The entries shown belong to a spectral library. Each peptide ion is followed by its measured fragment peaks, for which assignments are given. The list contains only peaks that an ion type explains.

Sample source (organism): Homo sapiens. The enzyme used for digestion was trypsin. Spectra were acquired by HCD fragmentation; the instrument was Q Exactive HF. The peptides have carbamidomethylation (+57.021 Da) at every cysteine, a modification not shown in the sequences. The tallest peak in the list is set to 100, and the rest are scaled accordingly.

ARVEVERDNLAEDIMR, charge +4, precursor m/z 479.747
158.093 4 y1-NH3
175.119 17 y1
211.119 2 b2-NH3
289.133 8 y2-NH3
306.160 18 y2
419.244 23 y3
420.737 4 b7²⁺
456.255 4 b4
526.760 5 b9-NH3²⁺
534.270 29 y4
535.273 100 b9²⁺
555.319 2 b5
591.815 28 b10²⁺
618.328 7 b11-H2O²⁺
627.335 18 b11²⁺
645.306 9 y5-H2O
663.314 35 y5
684.365 2 b6
691.856 4 b12²⁺
734.349 6 y6
749.366 7 b13²⁺
749.867 7 b13²⁺ 13C
Posterior probability: 0.99